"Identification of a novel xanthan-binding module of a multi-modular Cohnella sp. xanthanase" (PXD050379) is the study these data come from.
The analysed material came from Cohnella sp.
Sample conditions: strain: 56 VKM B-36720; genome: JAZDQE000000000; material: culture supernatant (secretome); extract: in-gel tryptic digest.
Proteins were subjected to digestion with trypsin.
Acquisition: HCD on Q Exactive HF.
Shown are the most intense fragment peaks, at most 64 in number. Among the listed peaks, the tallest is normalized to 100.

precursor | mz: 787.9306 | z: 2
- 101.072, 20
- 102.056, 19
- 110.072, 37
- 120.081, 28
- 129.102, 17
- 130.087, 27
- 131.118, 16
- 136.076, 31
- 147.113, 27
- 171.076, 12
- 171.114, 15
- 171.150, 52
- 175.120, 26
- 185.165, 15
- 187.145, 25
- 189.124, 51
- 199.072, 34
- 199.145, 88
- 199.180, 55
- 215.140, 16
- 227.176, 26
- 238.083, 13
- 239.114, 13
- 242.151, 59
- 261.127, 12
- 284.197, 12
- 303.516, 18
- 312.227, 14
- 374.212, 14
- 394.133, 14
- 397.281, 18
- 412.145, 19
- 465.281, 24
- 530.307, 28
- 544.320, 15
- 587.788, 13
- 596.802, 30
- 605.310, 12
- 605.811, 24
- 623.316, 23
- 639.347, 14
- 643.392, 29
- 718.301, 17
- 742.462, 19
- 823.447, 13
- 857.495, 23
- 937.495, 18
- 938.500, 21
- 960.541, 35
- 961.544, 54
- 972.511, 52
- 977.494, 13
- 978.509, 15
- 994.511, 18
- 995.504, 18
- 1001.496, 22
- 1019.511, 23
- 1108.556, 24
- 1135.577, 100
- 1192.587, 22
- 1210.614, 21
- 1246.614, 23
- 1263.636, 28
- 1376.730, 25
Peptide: VVLQYDDVINLQR
Certainty: 0.99
Modified residues: none
Formula: C70H115N19O22
Calculated mass: 1573.8464 Da
Bonds covered: 9 of 12
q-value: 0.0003
Neutral mass: 1573.847 Da
Residues whose order the peaks leave open: N10-Q12
Matched peaks:
ion	m/z
immonium Q	101.07
immonium Y	136.08
a2	171.15
y1	175.12
b2	199.15
b3	312.23
y4	530.31
y10-H2O++	623.32
y5	643.39
y6	742.46
y7	857.50
y8	972.51
y9	1135.58
y10-NH3	1246.61
y10	1263.64
y11	1376.73